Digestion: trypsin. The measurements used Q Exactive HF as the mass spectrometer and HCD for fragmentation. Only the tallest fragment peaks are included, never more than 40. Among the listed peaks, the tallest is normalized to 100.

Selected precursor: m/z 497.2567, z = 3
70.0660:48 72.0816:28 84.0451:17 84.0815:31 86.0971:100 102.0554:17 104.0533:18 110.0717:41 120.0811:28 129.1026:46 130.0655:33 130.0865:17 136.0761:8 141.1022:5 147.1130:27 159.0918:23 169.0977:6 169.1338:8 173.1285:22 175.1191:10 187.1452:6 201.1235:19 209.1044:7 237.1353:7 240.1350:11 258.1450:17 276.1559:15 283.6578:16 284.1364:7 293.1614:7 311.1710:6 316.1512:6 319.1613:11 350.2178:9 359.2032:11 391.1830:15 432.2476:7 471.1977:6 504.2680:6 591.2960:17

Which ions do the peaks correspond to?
{"147.1130": "y1 +K", "276.1559": "y2 +E", "391.1830": "y3 +D", "504.2680": "y4 +I", "591.2960": "y5 +S", "258.1450": "b2 +EK", "129.1026": "y1-H2O", "130.0865": "y1-NH3", "240.1350": "b2-H2O", "311.1710": "b3-H2O", "102.0554": "a1", "141.1022": "internal-AP-CO", "169.0977": "internal-AP", "173.1285": "internal-SL-CO", "201.1235": "internal-SL", "316.1512": "internal-SID", "70.0660": "immonium P", "84.0451": "immonium E-H2O", "84.0815": "immonium K-NH3", "86.0971": "immonium L/I", "159.0918": "immonium W"}

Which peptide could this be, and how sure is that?
EKAPWSSLSIDEK, near certain